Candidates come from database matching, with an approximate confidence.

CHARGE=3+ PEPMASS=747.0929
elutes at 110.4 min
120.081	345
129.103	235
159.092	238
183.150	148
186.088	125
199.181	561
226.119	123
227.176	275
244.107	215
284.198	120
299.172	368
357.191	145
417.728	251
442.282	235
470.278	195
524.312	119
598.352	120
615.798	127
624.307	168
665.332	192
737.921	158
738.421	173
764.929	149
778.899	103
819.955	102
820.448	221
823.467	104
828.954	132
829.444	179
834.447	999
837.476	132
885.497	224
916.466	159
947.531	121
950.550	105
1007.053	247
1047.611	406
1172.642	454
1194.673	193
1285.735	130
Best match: LLGWIQN[+0.9840]KLPQLPITNFSR
Conf.: firm, 98%
Mods: deamidation on N7
Formula: C105H167N27O27
Precursor error: +2.0 ppm
Intensity explained: 64%
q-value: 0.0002
Protein: Filamin-A (Flna, Q8BTM8)
Position in protein: 172-190
Taxon: Mus musculus
Precursor neutral mass: 2238.257 Da
Stretches of unproven order: N7-K8, P10-Q11, P13-I14, T15-R19
Assignments:
* 624.307 = y5
* 834.447 = y7 +PI
* 417.728 = y7++
* 947.531 = y8 +L
* 1172.642 = y10 +PQ
* 1285.735 = y11 +L
* 764.929 = y13++ +N[+0.9840]K
* 828.954 = y14++ +Q
* 885.497 = y15++ +I
* 1007.053 = y17++ +GW
* 227.176 = b2 +LL
* 284.198 = b3 +G
* 470.278 = b4 +W
* 819.955 = y14-H2O++
* 820.448 = y14-NH3++
* 199.181 = a2
* 442.282 = a4
* 226.119 = int. PQ
* 244.107 = int. GW
* 357.191 = int. LGW
* 120.081 = imm(F)
* 159.092 = imm(W)

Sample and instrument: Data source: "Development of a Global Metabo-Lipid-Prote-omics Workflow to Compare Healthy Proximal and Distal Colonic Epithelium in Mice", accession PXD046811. The analysed material came from Mus musculus. Experimental condition: genotype: wild type; health: healthy. Peptides were produced with trypsin as the protease. Note that the data were acquired on Q Exactive HF-X with HCD fragmentation.